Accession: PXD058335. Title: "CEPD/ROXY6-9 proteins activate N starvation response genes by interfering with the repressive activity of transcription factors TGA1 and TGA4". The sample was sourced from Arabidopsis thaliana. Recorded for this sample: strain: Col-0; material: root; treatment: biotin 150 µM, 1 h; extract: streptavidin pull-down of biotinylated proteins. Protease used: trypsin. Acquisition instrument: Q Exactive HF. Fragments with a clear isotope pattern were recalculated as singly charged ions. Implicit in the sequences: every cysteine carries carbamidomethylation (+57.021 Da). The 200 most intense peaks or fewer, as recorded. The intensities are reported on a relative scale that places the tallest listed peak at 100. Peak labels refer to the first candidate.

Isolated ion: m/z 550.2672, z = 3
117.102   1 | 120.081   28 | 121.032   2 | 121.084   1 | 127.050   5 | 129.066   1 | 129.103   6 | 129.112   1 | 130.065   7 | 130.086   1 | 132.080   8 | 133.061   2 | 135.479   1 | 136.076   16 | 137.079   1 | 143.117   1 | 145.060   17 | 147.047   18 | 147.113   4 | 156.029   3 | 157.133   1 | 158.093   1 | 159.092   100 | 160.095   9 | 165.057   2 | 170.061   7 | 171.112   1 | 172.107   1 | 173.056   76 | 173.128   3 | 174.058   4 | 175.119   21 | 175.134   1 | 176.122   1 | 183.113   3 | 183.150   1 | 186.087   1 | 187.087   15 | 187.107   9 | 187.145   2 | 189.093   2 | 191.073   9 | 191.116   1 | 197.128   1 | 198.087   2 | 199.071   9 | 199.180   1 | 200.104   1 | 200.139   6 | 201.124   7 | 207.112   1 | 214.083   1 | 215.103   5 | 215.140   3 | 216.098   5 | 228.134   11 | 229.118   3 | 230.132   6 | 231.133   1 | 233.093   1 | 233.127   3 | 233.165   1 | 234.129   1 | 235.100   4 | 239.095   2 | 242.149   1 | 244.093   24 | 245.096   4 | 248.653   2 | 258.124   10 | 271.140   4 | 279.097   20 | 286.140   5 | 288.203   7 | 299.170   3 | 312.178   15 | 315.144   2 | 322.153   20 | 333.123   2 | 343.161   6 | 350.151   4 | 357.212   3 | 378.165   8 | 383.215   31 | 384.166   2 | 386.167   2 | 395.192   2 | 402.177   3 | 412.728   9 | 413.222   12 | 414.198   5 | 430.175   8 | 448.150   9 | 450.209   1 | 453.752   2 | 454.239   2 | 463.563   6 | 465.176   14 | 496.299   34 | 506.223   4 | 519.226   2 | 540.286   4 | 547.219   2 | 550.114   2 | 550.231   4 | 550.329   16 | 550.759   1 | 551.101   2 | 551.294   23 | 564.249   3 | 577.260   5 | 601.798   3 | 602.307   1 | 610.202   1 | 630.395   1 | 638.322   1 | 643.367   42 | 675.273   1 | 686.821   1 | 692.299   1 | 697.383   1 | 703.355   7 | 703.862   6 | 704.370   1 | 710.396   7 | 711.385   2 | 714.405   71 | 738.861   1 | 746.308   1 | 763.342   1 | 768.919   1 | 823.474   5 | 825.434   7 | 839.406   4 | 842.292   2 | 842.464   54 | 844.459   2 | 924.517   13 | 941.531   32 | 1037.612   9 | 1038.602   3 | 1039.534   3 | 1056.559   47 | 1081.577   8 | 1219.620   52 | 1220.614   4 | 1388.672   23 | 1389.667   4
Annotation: y1 175.119, y2 312.178, y3 383.215, y4 496.299, y4^2 248.653, y5 643.367, y6 714.405, y7 842.464, y8 941.531, y9 1056.559, y10 1219.620, y11^2 703.355, b2 173.056, b3 244.093, b4 430.175, y1-NH3 158.093, y6-NH3 697.383, y7-NH3 825.434, y7-NH3^2 413.222, y9-NH3 1039.534, y10-NH3^2 601.798, y11-NH3 1388.672, a2 145.060, a3 216.098, a4 402.177, internal-GA 129.066, internal-QA-CO 172.107, internal-DV-CO 187.107, internal-QA 200.104, internal-VQ-CO 200.139, internal-DV 215.103, internal-VQ 228.134, internal-AW 258.124, internal-YD 279.097, internal-VQA 299.170, internal-GAW 315.144, internal-WY-CO 322.153, internal-DVQ 343.161, internal-WY 350.151, internal-YDV 378.165, internal-DVQA 414.198, internal-WYD 465.176, internal-YDVQ 506.223, internal-WYDV 564.249, imm. F 120.081, imm. R 129.112, imm. Y 136.076, imm. W 159.092, imm. F isotope 121.084, imm. Y isotope 137.079, imm. W isotope 160.095, b2 isotope 174.058, y1 isotope 176.122, b3 isotope 245.096, y11^2 isotope 703.862, y11^2 2nd isotope 704.370, y10 isotope 1220.614, y11-NH3 isotope 1389.667
Top hit: DGAWYDVQAFLAHR
Chance of being right: 0.99
Modified residues: none | Error: +0.2 ppm | Precursor neutral mass: 1647.780 Da